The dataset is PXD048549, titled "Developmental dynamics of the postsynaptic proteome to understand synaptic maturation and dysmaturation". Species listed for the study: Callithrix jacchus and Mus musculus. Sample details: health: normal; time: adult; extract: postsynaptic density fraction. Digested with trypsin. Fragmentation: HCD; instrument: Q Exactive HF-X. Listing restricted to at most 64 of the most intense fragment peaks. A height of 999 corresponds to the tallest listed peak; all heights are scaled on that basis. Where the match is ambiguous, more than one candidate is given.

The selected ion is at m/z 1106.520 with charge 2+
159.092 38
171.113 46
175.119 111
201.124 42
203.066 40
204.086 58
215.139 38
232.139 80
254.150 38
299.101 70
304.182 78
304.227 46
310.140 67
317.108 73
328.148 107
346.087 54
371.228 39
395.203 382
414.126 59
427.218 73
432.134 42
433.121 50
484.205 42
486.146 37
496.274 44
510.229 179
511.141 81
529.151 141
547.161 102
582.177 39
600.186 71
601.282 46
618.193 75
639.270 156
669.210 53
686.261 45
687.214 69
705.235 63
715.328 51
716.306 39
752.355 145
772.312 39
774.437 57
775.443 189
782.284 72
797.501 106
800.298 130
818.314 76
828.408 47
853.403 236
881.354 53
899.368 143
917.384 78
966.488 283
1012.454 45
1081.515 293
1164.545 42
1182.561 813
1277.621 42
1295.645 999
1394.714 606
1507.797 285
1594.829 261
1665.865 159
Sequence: GGSDN(+0.98)DASLVITDLTLEDYGR
Confidence: firm, 99%
Mods: deamidation on N5; Chemical formula: C92H146N24O39; Share of listed intensity explained: 80%; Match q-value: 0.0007; Observed mass: 2211.025 Da; Order taken from the database: G1-D4
Explained peaks:
159.092 38 n/a
171.113 46 n/a
175.119 111 y1
201.124 42 internal-SL
203.066 40 internal-SD
204.086 58 n/a
215.139 38 internal-IT
232.139 80 y2
254.150 38 n/a
299.101 70 b4-H2O
304.182 78 n/a
304.227 46 n/a
310.140 67 n/a
317.108 73 b4
328.148 107 n/a
346.087 54 internal-DN(+0.98)D
371.228 39 internal-ASLV
395.203 382 y3
414.126 59 b5-H2O
427.218 73 n/a
432.134 42 b5
433.121 50 internal-SDN(+0.98)D
484.205 42 n/a
486.146 37 n/a
496.274 44 n/a
510.229 179 y4
511.141 81 n/a
529.151 141 b6-H2O
547.161 102 b6
582.177 39 n/a
600.186 71 b7-H2O
601.282 46 n/a
618.193 75 b7
639.270 156 y5
669.210 53 n/a
686.261 45 n/a
687.214 69 b8-H2O
705.235 63 b8
715.328 51 n/a
716.306 39 n/a
752.355 145 y6
772.312 39 n/a
774.437 57 n/a
775.443 189 n/a
782.284 72 n/a
797.501 106 n/a
800.298 130 b9-H2O
818.314 76 b9
828.408 47 n/a
853.403 236 y7
881.354 53 n/a
899.368 143 b10-H2O
917.384 78 b10
966.488 283 y8
1012.454 45 b11-H2O
1081.515 293 y9
1164.545 42 y10-H2O
1182.561 813 y10
1277.621 42 n/a
1295.645 999 y11
1394.714 606 y12
1507.797 285 y13
1594.829 261 y14
1665.865 159 y15